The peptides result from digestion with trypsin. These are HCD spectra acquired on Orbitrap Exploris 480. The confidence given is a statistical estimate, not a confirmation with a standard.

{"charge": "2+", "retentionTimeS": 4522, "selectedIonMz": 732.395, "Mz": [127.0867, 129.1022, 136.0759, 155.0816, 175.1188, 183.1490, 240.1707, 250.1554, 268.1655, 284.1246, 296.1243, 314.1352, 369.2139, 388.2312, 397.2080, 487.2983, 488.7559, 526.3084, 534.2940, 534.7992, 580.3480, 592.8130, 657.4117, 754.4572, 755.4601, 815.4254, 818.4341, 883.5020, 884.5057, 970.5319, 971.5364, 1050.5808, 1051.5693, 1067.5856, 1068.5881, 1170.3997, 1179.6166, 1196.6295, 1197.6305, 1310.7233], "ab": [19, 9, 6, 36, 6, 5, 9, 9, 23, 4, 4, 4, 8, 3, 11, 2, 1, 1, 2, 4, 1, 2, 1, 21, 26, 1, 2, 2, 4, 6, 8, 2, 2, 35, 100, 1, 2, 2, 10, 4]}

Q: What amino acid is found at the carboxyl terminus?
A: Arginine (R)

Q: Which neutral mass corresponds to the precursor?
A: 1462.775 Da; that is (m/z − 1.00728) times 2.

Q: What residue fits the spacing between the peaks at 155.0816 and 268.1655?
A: The spacing comes out at 113.0839. That corresponds to leucine or isoleucine (L/I), residue mass 113.0841.

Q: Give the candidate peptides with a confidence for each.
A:
  GPLEPSEPAVVAAAR, 99%

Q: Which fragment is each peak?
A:
| m/z | ion |
|---|---|
| 175.1188 | y1 |
| 388.2312 | y4 |
| 487.2983 | y5 |
| 754.4572 | y8 |
| 883.5020 | y9 |
| 970.5319 | y10 |
| 1067.5856 | y11 |
| 534.2940 | y11²⁺ |
| 1196.6295 | y12 |
| 155.0816 | b2 |
| 268.1655 | b3 |
| 397.2080 | b4 |
| 250.1554 | b3-H2O |
| 127.0867 | a2 |
| 240.1707 | a3 |
| 369.2139 | a4 |
| 296.1243 | internal-EPS-H2O |
| 314.1352 | internal-EPS |

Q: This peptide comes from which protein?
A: DNA-3-methyladenine glycosylase (MPG, P29372), residues 247 to 261.

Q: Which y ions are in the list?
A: y1, y4, y5, y8, y9, y10, y11 and y12.

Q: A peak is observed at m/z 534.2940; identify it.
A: Ion: y11²⁺. m/z: 534.2940. Corresponds to the last 11 residues (PSEPAVVAAAR), charge 2+.